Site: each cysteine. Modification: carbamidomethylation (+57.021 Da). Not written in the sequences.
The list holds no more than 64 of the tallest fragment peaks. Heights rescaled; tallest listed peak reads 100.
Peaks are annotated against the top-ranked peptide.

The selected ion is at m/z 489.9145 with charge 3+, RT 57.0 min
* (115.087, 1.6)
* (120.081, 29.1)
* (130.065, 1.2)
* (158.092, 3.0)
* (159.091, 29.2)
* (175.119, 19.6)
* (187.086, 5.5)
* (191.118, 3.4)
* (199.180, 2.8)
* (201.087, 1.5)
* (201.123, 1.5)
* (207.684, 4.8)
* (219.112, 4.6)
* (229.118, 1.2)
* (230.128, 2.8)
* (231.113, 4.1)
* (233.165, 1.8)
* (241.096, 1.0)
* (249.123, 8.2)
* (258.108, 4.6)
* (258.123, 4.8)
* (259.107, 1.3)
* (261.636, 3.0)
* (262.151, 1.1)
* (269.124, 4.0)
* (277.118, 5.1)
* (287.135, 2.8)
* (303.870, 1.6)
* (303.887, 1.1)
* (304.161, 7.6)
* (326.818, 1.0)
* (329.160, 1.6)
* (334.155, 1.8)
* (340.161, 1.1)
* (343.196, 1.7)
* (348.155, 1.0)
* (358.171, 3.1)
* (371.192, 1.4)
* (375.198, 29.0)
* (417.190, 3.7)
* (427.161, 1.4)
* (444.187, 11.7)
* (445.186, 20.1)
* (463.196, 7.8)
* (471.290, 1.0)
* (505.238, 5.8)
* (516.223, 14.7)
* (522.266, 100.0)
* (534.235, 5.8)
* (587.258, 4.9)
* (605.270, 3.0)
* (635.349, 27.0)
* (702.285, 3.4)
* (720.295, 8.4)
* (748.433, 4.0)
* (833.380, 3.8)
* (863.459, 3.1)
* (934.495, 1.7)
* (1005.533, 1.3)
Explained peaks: 120.081 is imm(F) | 158.092 is y1-NH3 | 159.091 is imm(W) | 175.119 is y1 | 191.118 is int. FA-CO | 201.087 is int. AE | 201.123 is int. DI-CO | 219.112 is int. FA | 229.118 is int. DI | 230.128 is int. WA-CO | 249.123 is a2 | 258.108 is int. AAD | 258.123 is int. WA | 259.107 is b2-H2O | 261.636 is y4++ | 277.118 is b2 | 287.135 is y2-NH3 | 304.161 is y2 | 329.160 is int. WAA | 334.155 is int. FW | 348.155 is int. FAE | 358.171 is y3-NH3 | 371.192 is int. AADI | 375.198 is y3 | 444.187 is int. WAAD | 445.186 is b3-H2O | 463.196 is b3 | 505.238 is y4-NH3 | 516.223 is b4-H2O | 522.266 is y4 | 534.235 is b4 | 587.258 is b5-H2O | 605.270 is b5 | 635.349 is y5 | 702.285 is b6-H2O | 720.295 is b6 | 748.433 is y6 | 833.380 is b7 | 863.459 is y7 | 934.495 is y8 | 1005.533 is y9
ID: EFWAADIIFAER, probability 0.99
Formula: C70H98N16O19 | Monoisotopic mass: 1466.7194 Da | Precursor error: +1.5 ppm | Matched intensity: 91% | Bonds covered: 10 of 11 | Source protein: Histone-lysine N-methyltransferase SMYD1 (SMYD1, Q8NB12) | Organism: Homo sapiens | Observed mass: 1466.722 Da | Order not shown by the fragments: E1-F2

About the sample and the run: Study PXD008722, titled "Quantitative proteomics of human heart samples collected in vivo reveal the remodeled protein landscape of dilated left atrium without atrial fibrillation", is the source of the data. Taxonomy: Homo sapiens. The sample: material: right atrium biopsy; clinical group: mitral valve regurgitation; fraction: 2. Cleaved with trypsin. Acquisition details: instrument Q Exactive, fragmentation HCD.